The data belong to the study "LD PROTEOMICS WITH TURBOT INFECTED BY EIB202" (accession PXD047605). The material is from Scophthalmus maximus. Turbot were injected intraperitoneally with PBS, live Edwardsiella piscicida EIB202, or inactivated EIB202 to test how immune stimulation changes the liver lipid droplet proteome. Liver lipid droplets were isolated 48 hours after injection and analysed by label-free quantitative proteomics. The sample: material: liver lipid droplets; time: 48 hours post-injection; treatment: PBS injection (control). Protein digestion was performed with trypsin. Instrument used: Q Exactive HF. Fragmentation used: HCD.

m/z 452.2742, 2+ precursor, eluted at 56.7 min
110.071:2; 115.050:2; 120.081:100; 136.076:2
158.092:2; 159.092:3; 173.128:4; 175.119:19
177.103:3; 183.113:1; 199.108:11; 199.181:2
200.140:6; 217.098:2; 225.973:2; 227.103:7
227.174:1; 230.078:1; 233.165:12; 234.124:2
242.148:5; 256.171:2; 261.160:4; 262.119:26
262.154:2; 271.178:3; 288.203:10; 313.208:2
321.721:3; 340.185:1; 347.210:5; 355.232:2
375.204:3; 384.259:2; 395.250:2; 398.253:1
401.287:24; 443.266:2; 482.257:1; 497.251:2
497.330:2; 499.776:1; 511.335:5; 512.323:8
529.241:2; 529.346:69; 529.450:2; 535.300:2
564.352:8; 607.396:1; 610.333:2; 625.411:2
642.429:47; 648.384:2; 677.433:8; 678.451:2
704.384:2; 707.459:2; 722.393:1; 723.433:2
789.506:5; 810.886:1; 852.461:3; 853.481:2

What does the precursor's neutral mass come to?
Applying (m/z − 1.00728) × 2 yields 902.534 Da.

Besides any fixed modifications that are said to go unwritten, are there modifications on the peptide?
Reportable modification: yes; carbamidomethylation on the N-terminus.

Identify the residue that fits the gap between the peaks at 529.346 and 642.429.
The spacing comes out at 113.083. That corresponds to leucine or isoleucine (L/I), residue mass 113.084.

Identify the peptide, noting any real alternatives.
1. [Carbamidomethyl]-GFLQLLR, good, 90%

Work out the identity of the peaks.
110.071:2 n/a; 115.050:2 b1; 120.081:100 F immonium; 136.076:2 n/a
158.092:2 y1-NH3; 159.092:3 n/a; 173.128:4 n/a; 175.119:19 y1
177.103:3 n/a; 183.113:1 n/a; 199.108:11 n/a; 199.181:2 internal LL-CO
200.140:6 n/a; 217.098:2 n/a; 225.973:2 n/a; 227.103:7 n/a
227.174:1 internal LL; 230.078:1 n/a; 233.165:12 internal FL-CO; 234.124:2 a2
242.148:5 internal LQ; 256.171:2 n/a; 261.160:4 internal FL; 262.119:26 b2
262.154:2 n/a; 271.178:3 y2-NH3; 288.203:10 y2; 313.208:2 y5-NH3²⁺
321.721:3 y5²⁺; 340.185:1 n/a; 347.210:5 a3; 355.232:2 internal LQL
375.204:3 b3; 384.259:2 y3-NH3; 395.250:2 y6²⁺; 398.253:1 n/a
401.287:24 y3; 443.266:2 precursor-H2O²⁺; 482.257:1 n/a; 497.251:2 n/a
497.330:2 n/a; 499.776:1 n/a; 511.335:5 y4-H2O; 512.323:8 y4-NH3
529.241:2 n/a; 529.346:69 y4; 529.450:2 n/a; 535.300:2 n/a
564.352:8 n/a; 607.396:1 n/a; 610.333:2 n/a; 625.411:2 n/a
642.429:47 y5; 648.384:2 n/a; 677.433:8 n/a; 678.451:2 n/a
704.384:2 n/a; 707.459:2 n/a; 722.393:1 n/a; 723.433:2 n/a
789.506:5 n/a; 810.886:1 n/a; 852.461:3 n/a; 853.481:2 n/a

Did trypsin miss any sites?
The peptide contains none.

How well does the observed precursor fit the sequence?
We calculate m/z 452.2742, so the error is +0.1 ppm.